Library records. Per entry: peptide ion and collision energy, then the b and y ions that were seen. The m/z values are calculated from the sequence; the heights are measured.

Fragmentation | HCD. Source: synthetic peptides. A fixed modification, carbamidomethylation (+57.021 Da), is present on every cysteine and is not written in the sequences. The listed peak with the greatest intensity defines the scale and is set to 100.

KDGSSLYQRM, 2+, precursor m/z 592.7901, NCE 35
150.058 5 y1
244.129 33 b2
301.151 7 b3
306.159 14 y2
388.183 3 b4
434.218 19 y3
475.215 2 b5
518.265 14 b9(2+)
588.299 7 b6
597.281 40 y4
710.365 19 y5
751.362 3 b7
797.397 29 y6
879.421 2 b8
884.429 14 y7
941.451 86 y8
1056.478 100 y9

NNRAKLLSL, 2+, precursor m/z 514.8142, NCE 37
132.102 51 y1
219.134 100 y2
229.093 4 b2
292.667 6 b5(2+)
349.209 58 b6(2+)
385.194 16 b3
405.751 35 b7(2+)
449.267 16 b8(2+)
456.231 21 b4
584.326 96 b5
697.410 90 b6
810.494 33 b7
897.526 6 b8

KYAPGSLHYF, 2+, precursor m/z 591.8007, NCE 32
166.086 26 y1
292.166 17 b2
329.150 26 y2
363.203 30 b3
410.703 13 y7(2+)
427.730 47 b8(2+)
466.208 53 y3
509.261 9 b9(2+)
527.753 4 y9(2+)
579.293 4 y4
717.393 53 b7
723.346 11 y6
820.399 100 y7
854.452 36 b8
891.436 55 y8
1054.499 28 y9